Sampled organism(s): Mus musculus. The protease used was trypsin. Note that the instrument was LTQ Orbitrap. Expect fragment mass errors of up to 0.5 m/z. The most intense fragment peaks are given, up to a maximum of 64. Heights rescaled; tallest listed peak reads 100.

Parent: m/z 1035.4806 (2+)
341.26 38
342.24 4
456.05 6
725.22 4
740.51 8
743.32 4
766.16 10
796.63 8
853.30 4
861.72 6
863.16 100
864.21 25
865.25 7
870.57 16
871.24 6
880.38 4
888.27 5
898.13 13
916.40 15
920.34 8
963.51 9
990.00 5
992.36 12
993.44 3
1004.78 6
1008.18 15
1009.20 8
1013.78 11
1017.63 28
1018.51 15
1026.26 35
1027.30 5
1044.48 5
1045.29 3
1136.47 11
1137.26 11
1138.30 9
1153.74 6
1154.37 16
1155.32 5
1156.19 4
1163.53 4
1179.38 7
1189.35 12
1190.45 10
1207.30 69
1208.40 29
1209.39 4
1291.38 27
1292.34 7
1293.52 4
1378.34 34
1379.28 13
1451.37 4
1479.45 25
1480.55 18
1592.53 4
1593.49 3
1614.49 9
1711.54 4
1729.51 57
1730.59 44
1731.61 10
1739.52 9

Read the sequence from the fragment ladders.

Precursor neutral mass is 2068.947 Da (m/z 1035.4806, charge state 2+).

In the y series, reading runs from the C-terminus and begins at water plus a proton (19.018):
y? 341.26: +322.24 = a stretch that the mass alone does not identify
y? 456.05: +114.79 = D
y? 766.16: +310.11 = possibly F + Y, or M(+15.99) + Y
y? 863.16: +97.00 = P
y? 1154.37: +291.21 = possibly C(+57.02) + M, or K/Q + Y
y? 1291.38: +137.01 = H
y? 1378.34: +86.96 = S
y? 1479.45: +101.11 = T
y? 1592.53: +113.08 = L/I
y? 1739.52: +146.99 = F
Beyond the last y ion, up to the whole peptide (MH+): 330.43 = a stretch that the mass alone does not identify

b ions in order from the N-terminus, measured from a proton (1.007):
b? 916.40: +915.39 = a stretch that the mass alone does not identify
b? 1044.48: +128.08 = K/Q
b? 1207.30: +162.82 = Y
b? 1451.37: +244.07 = possibly D + E, or F + P, or L/I + M, or M(+15.99) + P
b? 1614.49: +163.12 = Y
b? 1729.51: +115.02 = D
Interval from the last b ion to the full peptide (MH+ less H2O): 322.43 = a stretch that the mass alone does not identify

b 1451.37 plus y 766.16 differs from the neutral mass plus two protons by 146.57 = F

Combined: (330.43 Da)FLTSH(K/Q)YPFYD(322.24 Da). These steps give only the mass of each gap. Any L could be I.

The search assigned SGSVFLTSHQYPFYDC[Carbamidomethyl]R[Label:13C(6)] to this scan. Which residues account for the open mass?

330.43: SGSV, 330.154 by calculation
322.24: C[Carbamidomethyl]R[Label:13C(6)], 322.152 by calculation
The peptide's calculated mass is 2068.941 Da.

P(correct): 0.99
Fragment matches: {"341.26": "y2", "456.05": "y3", "740.51": "y11(2+)", "766.16": "y5", "796.63": "y12(2+)", "863.16": "y6", "864.21": "y6 isotope", "870.57": "y13(2+)", "888.27": "a9", "898.13": "b9-18", "916.40": "b9", "963.51": "y15(2+)", "992.36": "y16(2+)", "1008.18": "y7-18", "1009.20": "y7-18 isotope", "1044.48": "b10", "1045.29": "b10 isotope", "1137.26": "y8-17", "1138.30": "y8-17 isotope", "1154.37": "y8", "1155.32": "y8 isotope", "1179.38": "a11", "1189.35": "b11-18", "1207.30": "b11", "1208.40": "b11 isotope", "1291.38": "y9", "1292.34": "y9 isotope", "1378.34": "y10", "1379.28": "y10 isotope", "1451.37": "b13", "1479.45": "y11", "1480.55": "y11 isotope", "1592.53": "y12", "1593.49": "y12 isotope", "1614.49": "b14", "1711.54": "b15-18", "1729.51": "b15", "1730.59": "b15 isotope", "1739.52": "y13"}